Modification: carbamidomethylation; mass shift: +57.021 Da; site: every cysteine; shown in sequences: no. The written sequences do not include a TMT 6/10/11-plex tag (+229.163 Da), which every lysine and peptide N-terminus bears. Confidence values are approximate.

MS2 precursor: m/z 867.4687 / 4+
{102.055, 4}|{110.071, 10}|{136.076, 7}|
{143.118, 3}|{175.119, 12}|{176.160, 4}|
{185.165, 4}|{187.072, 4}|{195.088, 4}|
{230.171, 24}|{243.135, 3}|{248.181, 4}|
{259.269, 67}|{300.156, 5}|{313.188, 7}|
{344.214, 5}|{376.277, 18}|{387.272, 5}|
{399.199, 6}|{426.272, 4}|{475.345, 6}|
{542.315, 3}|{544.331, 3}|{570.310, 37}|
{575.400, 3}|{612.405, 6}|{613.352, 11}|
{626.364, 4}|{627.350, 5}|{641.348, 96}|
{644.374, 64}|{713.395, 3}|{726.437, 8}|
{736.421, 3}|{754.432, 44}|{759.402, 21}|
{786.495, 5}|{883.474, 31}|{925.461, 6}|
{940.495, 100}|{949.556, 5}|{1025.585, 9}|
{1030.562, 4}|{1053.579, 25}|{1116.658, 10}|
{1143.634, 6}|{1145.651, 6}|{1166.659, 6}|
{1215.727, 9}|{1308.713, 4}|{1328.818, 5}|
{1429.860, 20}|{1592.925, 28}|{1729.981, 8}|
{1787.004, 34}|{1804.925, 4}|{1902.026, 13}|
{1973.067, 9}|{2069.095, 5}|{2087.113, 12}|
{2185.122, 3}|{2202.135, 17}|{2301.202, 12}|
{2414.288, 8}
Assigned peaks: 102.055 Imm-E, 110.071 Imm-H, 136.076 Imm-Y, 175.119 y(1), 187.072 internal EG, 195.088 internal GH, 230.171 whole tag, 243.135 internal IE, 300.156 internal IEG, 344.214 b(2), 387.272 y(3), 542.315 a(4), 570.310 b(4), 613.352 a(5), 626.364 y(5)-H2O, 627.350 y(5)-NH3, 641.348 b(5), 644.374 y(5), 726.437 a(6), 736.421 b(6)-H2O, 754.432 b(6), 759.402 y(6), 883.474 b(7), 940.495 b(8), 1025.585 a(9), 1053.579 b(9), 1116.658 y(7), 1166.659 b(10), 1215.727 y(8), 1328.818 y(9), 1429.860 y(10), 1592.925 y(11), 1729.981 y(12), 1787.004 y(13), 1902.026 y(14), 1973.067 y(15), 2069.095 y(16)-H2O, 2087.113 y(16), 2185.122 y(17)-NH3, 2202.135 y(17), 2301.202 y(18), 2414.288 y(19)
Likeliest peptide: GGPEAIEGILVDNADGHYTIVKN(deam)QEVLR
Certainty: 0.99
Competing matches: none
Theoretical neutral mass: 3465.8509 Da
Precursor error: -1.5 ppm
Matched intensity: 81%
Protein: Spore coat protein B (cotB, P07789)
Location: 185-212
Protein's organism: Bacillus subtilis
Neutral mass: 3465.846 Da
Residues whose order the peaks leave open: G1-G2, P3-E4, Q24-E25, V26-L27

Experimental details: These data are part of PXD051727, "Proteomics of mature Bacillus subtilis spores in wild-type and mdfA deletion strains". The biological source of the sample is Bacillus subtilis PY79. Conditions of this sample: strain: PY79; material: mature spores; extract: high pH reversed-phase peptide fraction; fraction: 3. Proteolytic enzyme: trypsin. The instrument was Orbitrap Fusion.